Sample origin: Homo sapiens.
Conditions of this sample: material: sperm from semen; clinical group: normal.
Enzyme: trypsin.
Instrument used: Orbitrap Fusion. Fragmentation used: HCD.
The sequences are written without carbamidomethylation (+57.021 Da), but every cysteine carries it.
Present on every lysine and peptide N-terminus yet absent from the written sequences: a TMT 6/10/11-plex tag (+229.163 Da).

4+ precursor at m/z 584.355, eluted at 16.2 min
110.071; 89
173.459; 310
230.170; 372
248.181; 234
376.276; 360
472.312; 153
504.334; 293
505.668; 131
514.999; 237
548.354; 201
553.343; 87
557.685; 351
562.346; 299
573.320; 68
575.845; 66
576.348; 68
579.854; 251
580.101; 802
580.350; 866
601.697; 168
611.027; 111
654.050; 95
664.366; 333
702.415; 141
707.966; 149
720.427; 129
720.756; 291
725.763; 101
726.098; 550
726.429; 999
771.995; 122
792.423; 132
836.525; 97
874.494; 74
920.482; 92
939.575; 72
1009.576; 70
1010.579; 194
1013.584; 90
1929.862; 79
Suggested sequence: KVEKLEQQCQK
Chance of being right: 99%
Other contenders: none in contention
Modified residues: only the fixed ones
Calculated monoisotopic mass: 2333.3912 Da
Backbone bonds with an ion: 6 of 10
Neutral mass: 2333.391 Da
Peak annotations: 230.170 (intact tag); 376.276 (y1); 472.312 (b6+++); 504.334 (y2); 514.999 (b7+++); 557.685 (b8+++); 579.854 (prec-H2O++++); 580.101 (prec-NH3++++); 580.350 (prec-NH3++++ isotope); 611.027 (b9+++); 664.366 (y3); 707.966 (b6++); 771.995 (b7++); 792.423 (y4); 874.494 (y10++); 920.482 (y5)